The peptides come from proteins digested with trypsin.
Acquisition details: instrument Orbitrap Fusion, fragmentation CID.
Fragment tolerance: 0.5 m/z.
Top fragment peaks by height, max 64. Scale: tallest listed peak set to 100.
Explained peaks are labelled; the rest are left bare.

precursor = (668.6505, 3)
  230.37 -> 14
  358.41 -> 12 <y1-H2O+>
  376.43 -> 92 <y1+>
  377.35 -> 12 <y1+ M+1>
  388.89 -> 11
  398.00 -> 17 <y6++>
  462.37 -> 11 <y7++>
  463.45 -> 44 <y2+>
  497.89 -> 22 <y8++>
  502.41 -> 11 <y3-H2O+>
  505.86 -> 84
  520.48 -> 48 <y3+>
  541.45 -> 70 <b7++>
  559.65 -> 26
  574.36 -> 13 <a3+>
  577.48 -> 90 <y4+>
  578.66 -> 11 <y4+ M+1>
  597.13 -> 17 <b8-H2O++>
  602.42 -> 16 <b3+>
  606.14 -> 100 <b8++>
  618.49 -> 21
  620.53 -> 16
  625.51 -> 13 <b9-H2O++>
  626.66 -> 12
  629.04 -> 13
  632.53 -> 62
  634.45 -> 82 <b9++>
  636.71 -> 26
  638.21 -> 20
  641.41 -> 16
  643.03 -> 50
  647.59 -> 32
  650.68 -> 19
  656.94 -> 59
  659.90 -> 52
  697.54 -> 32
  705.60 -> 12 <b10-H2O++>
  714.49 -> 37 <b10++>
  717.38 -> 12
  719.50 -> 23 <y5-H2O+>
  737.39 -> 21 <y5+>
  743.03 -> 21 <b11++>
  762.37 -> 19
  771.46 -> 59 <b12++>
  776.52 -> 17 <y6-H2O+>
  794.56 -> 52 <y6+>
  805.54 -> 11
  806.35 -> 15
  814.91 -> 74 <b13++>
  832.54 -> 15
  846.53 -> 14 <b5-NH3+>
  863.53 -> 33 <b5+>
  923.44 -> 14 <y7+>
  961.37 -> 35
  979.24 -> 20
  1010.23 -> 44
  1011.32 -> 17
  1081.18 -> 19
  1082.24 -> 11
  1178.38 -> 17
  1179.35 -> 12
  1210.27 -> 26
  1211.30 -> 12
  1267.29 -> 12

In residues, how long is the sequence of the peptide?
Its length is 14 residues.

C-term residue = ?
The residue is lysine (K).

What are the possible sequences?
{"[TMT6plex]-WADNFM[Oxidation]AEGC[Carbamidomethyl]GGSK[TMT6plex]": 0.99}

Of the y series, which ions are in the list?
y1, y2, y3, y4, y5, y6, y7 and y8.

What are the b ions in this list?
b3, b5, b7, b8, b9, b10, b11, b12 and b13.

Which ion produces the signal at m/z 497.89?
m/z 497.89, ion y8++, the last 8 residues (AEGCGGSK), charge 2+.

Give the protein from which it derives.
Solute carrier family 35 member F6 (SLC35F6, Q8N357), residues 27 to 40.